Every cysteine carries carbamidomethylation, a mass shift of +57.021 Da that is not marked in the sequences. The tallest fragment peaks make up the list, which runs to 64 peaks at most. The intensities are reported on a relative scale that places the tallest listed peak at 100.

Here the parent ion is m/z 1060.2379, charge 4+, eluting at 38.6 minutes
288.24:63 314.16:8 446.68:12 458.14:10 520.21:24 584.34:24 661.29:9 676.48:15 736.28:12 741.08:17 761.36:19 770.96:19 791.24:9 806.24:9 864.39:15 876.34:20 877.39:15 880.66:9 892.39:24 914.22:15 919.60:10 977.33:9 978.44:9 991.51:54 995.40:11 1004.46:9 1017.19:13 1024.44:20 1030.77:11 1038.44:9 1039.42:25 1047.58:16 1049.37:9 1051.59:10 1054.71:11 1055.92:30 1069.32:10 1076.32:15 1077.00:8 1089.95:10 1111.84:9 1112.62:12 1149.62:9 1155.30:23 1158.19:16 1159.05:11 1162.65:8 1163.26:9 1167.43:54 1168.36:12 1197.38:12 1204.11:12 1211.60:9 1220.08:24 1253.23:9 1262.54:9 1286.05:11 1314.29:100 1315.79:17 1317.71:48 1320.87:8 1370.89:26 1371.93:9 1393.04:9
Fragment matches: 288.24 [y2], 446.68 [b7(2+)], 520.21 [b8(2+)], 584.34 [b9(2+)], 676.48 [b11(2+)], 761.36 [b6], 770.96 [y20(3+)], 791.24 [y6], 864.39 [a7], 892.39 [b7], 919.60 [y7], 991.51 [y16(2+)], 1039.42 [b8], 1055.92 [prec-18(4+)], 1077.00 [y18(2+)], 1167.43 [b9], 1168.36 [b9 iso1], 1220.08 [y21(2+)], 1262.54 [b22(2+)], 1286.05 [y22(2+)], 1314.29 [y23(2+)], 1317.71 [b34(3+)], 1370.89 [y24(2+)]
Suggested sequence: FRCPEAMFQPSFLGMESAGIHETSYNSIMKCDIDIR (near certain)
Formula: C183H281N49O57S5 | Mass error: +0.6 ppm | Share of listed intensity explained: 57% | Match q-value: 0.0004 | From protein: Actin-1 (act-1, P0DM41)

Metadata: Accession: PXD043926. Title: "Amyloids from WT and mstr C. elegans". Organism: Caenorhabditis elegans. The sample: strain: N2; genotype: wild type; material: whole worms; time: young adult; extract: amyloid enrichment (water-recovered, NaCl-precipitated insoluble fraction). The enzyme used for digestion was trypsin. Instrument and fragmentation method: Orbitrap Fusion Lumos, HCD. Fragments were measured at unit resolution, so match them within 0.5 m/z.